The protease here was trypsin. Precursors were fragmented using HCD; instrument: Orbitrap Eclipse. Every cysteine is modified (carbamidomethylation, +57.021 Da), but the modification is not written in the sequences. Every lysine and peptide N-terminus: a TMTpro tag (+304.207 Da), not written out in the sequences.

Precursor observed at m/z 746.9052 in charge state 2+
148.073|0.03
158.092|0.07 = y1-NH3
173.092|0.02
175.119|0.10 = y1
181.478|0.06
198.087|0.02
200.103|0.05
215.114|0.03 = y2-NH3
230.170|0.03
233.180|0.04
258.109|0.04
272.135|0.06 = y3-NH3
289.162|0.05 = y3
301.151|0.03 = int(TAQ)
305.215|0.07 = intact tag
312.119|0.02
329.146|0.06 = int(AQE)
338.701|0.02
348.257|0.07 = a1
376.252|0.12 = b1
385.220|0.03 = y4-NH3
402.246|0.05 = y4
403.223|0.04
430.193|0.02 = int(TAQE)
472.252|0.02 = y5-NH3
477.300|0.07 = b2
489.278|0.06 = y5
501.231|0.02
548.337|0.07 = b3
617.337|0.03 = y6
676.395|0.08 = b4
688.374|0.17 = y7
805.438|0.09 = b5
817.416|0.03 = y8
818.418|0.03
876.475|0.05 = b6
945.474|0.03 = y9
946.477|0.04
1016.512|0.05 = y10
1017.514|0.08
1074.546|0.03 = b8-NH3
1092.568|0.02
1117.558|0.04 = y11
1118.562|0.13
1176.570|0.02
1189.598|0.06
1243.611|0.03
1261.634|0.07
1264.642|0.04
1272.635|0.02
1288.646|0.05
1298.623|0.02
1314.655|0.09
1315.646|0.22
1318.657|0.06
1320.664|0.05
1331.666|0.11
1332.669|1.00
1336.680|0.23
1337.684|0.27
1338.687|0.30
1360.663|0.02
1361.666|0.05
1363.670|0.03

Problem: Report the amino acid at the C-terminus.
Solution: Arginine, R.

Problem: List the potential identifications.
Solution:
  ATAQEAQSLGGR [0.99]

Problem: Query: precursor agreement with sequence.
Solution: A theoretical m/z of 746.9056 puts the error at -0.5 ppm.